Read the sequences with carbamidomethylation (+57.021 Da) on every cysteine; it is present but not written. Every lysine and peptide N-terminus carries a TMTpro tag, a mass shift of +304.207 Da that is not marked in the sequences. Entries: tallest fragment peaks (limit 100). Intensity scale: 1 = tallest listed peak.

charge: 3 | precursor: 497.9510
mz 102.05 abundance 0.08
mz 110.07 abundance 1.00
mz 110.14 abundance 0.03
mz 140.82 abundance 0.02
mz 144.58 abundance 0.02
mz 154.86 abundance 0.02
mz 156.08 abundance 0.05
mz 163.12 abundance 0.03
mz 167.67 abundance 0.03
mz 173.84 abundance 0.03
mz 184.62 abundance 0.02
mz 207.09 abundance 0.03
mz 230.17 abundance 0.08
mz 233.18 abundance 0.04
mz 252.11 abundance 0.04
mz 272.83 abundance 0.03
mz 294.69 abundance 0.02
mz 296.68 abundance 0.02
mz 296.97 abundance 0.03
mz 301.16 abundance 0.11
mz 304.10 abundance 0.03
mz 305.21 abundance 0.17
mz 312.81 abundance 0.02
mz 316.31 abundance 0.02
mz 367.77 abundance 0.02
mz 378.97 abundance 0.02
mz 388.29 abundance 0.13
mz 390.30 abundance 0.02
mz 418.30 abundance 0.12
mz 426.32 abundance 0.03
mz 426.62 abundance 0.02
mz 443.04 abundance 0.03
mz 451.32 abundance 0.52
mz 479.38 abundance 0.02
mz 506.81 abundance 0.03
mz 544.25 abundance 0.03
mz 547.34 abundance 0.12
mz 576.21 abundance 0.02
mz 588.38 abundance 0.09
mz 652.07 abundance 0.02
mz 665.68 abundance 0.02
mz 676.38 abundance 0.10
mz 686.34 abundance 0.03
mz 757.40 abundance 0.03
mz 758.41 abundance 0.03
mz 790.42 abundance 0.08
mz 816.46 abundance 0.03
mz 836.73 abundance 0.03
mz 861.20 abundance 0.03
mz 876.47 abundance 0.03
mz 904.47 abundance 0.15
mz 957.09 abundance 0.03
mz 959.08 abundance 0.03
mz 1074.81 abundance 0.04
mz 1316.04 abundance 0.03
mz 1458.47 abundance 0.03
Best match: LEENNHK
P(correct): 99%
Modified residues: only the fixed ones
Calculated monoisotopic mass: 1490.8338 Da
Error: -1.8 ppm
Share of listed intensity explained: 66%
Bonds covered: 6 of 6
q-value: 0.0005
Taxon: Homo sapiens
Matched peaks: 102.05 (imm E), 110.07 (imm H), 252.11 (internal NH), 272.83 (y_4 3+), 294.69 (y_2 2+), 305.21 (whole tag), 390.30 (a_1), 418.30 (b_1), 451.32 (y_1), 547.34 (b_2), 588.38 (y_2), 676.38 (b_3), 790.42 (b_4), 816.46 (y_4), 876.47 (a_5), 904.47 (b_5)

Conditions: The sample originates from Homo sapiens. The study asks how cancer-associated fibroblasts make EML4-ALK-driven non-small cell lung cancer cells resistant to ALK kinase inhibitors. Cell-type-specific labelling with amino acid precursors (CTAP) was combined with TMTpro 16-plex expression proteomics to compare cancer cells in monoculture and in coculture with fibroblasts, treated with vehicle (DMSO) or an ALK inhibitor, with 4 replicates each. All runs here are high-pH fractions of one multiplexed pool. Recorded for this sample: run type: fraction series; extract: whole proteome (no phospho-enrichment); tmt channels: vehicle (DMSO) or ALK inhibitor (AL1), monoculture or coculture with fibroblasts, 4 replicates each; fraction: 11. Cleavage enzyme: trypsin. The instrument was Q Exactive, and the fragmentation method was HCD.